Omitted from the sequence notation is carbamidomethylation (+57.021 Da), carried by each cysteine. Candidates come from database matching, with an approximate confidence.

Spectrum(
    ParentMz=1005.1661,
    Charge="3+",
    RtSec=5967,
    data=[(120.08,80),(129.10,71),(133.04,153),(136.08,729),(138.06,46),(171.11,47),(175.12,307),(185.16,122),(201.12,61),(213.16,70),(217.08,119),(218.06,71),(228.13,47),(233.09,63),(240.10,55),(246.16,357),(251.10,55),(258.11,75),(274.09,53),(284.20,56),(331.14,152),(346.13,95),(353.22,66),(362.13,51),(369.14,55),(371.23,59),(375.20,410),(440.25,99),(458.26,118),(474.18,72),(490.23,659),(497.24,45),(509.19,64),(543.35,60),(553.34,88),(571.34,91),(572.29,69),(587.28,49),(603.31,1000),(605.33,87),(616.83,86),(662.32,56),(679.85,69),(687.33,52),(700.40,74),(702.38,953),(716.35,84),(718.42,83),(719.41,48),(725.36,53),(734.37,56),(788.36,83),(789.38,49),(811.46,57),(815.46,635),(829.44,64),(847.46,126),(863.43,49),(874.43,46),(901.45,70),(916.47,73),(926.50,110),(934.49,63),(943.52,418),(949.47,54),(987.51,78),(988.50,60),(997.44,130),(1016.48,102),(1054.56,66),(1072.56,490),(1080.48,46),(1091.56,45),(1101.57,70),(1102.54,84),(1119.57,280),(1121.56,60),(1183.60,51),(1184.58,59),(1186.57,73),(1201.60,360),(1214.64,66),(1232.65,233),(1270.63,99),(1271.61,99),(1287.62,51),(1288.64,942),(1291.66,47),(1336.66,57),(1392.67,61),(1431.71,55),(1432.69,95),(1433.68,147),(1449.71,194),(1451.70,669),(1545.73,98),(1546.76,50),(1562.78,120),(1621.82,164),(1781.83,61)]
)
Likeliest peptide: LGLSSLFESANLCGLYSEEQLVLDEAR [99%]
Modified residues: only the fixed ones
Chemical formula: C131H209N33O46S
Theoretical neutral mass: 3012.4750 Da
Precursor error: +0.5 ppm
Matched intensity: 84%
Bond coverage: 24 of 26
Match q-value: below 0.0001
Protein: Serpin peptidase inhibitor, clade G (C1 inhibitor), member 1 (serping1, A0A8C4IUI1)
Species: Dicentrarchus labrax
Precursor neutral mass: 3012.476 Da
Peak annotations: 175.12 y(1) +R | 246.16 y(2) +A | 375.20 y(3) +E | 490.23 y(4) +D | 603.31 y(5) +L | 702.38 y(6) +V | 815.46 y(7) +L | 943.52 y(8) +Q | 1072.56 y(9) +E | 1201.60 y(10) +E | 1288.64 y(11) +S | 1451.70 y(12) +Y | 1621.82 y(14) +GL | 1781.83 y(15) +C | 171.11 b(2) +LG | 284.20 b(3) +L | 371.23 b(4) +S | 458.26 b(5) +S | 571.34 b(6) +L | 718.42 b(7) +F | 847.46 b(8) +E | 934.49 b(9) +S | 1119.57 b(11) +AN | 1232.65 b(12) +L | 1392.67 b(13) +C | 1449.71 b(14) +G | 1562.78 b(15) +L | 926.50 y(8)-NH3 | 1054.56 y(9)-H2O | 1183.60 y(10)-H2O | 1184.58 y(10)-NH3 | 1270.63 y(11)-H2O | 1271.61 y(11)-NH3 | 1433.68 y(12)-H2O | 440.25 b(5)-H2O | 553.34 b(6)-H2O | 700.40 b(7)-H2O | 829.44 b(8)-H2O | 916.47 b(9)-H2O | 987.51 b(10)-H2O | 1101.57 b(11)-H2O | 1102.54 b(11)-NH3 | 1214.64 b(12)-H2O | 1432.69 b(14)-NH3 | 543.35 a(6) | 185.16 internal LV-CO | 201.12 internal LS | 213.16 internal LV | 217.08 internal ES | 218.06 internal CG | 228.13 internal NL | 233.09 internal YS-H2O | 240.10 internal EQ-H2O | 251.10 internal YS | 258.11 internal EQ | 331.14 internal LCG | 346.13 internal SEE | 474.18 internal SEEQ | 509.19 internal YSEE | 120.08 immonium F | 133.04 immonium C(cam) | 136.08 immonium Y

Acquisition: The sample was obtained from Dicentrarchus labrax. Experimental condition: material: blood serum. Protease for the digest: trypsin. Instrument of acquisition: Orbitrap Exploris 480.